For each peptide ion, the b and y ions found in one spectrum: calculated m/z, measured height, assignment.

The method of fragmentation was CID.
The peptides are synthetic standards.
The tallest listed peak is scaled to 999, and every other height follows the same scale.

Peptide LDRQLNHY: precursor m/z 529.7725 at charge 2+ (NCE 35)
(439.236, 999) [b7++]
(415.717, 592) [y6++]
(740.405, 574) [b6]
(319.140, 240) [y2]
(626.362, 185) [b5]
(877.464, 111) [b7]
(433.183, 92) [y3]
(182.081, 55) [y1]
(385.219, 55) [b3]
(473.230, 55) [y7++]
(513.278, 55) [b4]
(674.326, 19) [y5]

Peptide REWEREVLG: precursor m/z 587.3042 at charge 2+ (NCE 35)
(443.712, 999) [b6++]
(549.788, 989) [b8++]
(573.336, 869) [y5]
(493.246, 709) [b7++]
(601.273, 579) [b4]
(888.457, 569) [y7]
(379.191, 440) [b5++]
(1017.500, 320) [y8]
(286.151, 210) [b2]
(472.230, 200) [b3]
(189.123, 100) [y2]
(702.378, 80) [y6]
(757.374, 40) [b5]
(417.234, 30) [y4]
(444.732, 30) [y7++]
(288.192, 20) [y3]
(509.254, 20) [y8++]

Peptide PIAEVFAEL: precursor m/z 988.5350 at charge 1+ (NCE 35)
(857.440, 999) [b8]
(728.398, 380) [b7]
(657.361, 270) [b6]
(510.292, 190) [b5]
(411.224, 110) [b4]
(778.398, 40) [y7]
(578.318, 30) [y5]
(707.361, 20) [y6]

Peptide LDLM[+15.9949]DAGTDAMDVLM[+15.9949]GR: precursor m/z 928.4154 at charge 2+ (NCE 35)
(1181.529, 999) [y11]
(706.355, 639) [y6]
(1023.460, 569) [y9]
(492.260, 480) [y4]
(908.433, 450) [y8]
(814.360, 440) [y15++]
(837.396, 400) [y7]
(1252.566, 400) [y12]
(1367.593, 340) [y13]
(675.302, 310) [b6]
(1124.507, 280) [y10]
(591.328, 270) [y5]
(1364.571, 240) [b13]
(1150.475, 220) [b11]
(833.371, 200) [b8]
(379.176, 180) [y3]
(604.265, 180) [b5]
(948.398, 170) [b9]
(1265.502, 170) [b12]
(732.323, 160) [b7]
(757.818, 160) [y14++]
(1019.435, 140) [b10]
(1477.655, 130) [b14]
(489.238, 100) [b4]
(1624.690, 100) [b15]
(871.873, 40) [y16++]
(1514.628, 40) [y14]
(684.300, 30) [y13++]
(342.202, 20) [b3]
(454.720, 20) [y8++]
(562.757, 20) [y10++]
(1681.712, 20) [b16]

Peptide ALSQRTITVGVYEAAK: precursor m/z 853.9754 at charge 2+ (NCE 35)
(836.451, 999) [y8]
(1126.658, 919) [b11]
(970.568, 669) [b9]
(1418.764, 549) [b13]
(737.383, 519) [y7]
(770.452, 400) [b7]
(1489.801, 390) [b14]
(1560.838, 380) [b15]
(1289.721, 350) [b12]
(581.293, 320) [y5]
(1027.589, 300) [b10]
(937.499, 280) [y9]
(871.500, 190) [b8]
(818.457, 180) [y15++]
(680.361, 160) [y6]
(761.915, 160) [y14++]
(780.923, 160) [b15++]
(563.833, 140) [b11++]
(1151.631, 140) [y11]
(745.404, 130) [b14++]
(514.298, 120) [b10++]
(289.187, 110) [y3]
(418.230, 100) [y4]
(645.364, 90) [b12++]
(657.368, 90) [b6]
(718.399, 90) [y13++]
(1050.583, 80) [y10]
(556.320, 70) [b5]
(654.370, 70) [y12++]
(709.886, 60) [b13++]
(1307.732, 60) [y12]
(400.219, 50) [b4]
(272.160, 30) [b3]
(418.729, 20) [y8++]
(436.253, 20) [b8++]
(485.788, 20) [b9++]
(576.319, 20) [y11++]
(469.253, 10) [y9++]